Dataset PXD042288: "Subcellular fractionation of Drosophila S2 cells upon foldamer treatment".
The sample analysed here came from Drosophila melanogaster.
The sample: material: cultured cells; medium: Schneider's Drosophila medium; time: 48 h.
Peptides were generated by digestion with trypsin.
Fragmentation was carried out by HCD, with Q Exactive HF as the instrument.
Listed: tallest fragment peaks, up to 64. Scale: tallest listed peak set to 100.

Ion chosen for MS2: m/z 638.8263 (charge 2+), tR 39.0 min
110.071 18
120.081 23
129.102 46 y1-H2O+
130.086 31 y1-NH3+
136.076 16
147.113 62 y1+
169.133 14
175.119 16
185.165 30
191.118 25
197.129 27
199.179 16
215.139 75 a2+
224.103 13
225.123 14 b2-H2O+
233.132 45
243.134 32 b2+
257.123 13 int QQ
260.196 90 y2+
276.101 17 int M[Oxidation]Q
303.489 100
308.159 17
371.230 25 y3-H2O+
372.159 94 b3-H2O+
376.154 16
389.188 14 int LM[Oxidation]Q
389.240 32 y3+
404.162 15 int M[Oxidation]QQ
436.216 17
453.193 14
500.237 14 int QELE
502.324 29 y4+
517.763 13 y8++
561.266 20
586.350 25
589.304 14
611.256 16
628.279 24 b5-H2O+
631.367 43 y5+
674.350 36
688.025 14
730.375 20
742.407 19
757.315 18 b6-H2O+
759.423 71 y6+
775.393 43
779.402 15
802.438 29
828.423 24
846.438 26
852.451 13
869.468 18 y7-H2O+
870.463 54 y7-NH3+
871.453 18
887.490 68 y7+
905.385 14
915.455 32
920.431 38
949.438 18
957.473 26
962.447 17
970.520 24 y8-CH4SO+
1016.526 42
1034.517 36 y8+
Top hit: ELM[Oxidation]QQELELK, probability 0.99
Mass error: -0.0 ppm
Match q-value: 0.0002
Order not shown by the fragments: E1-L2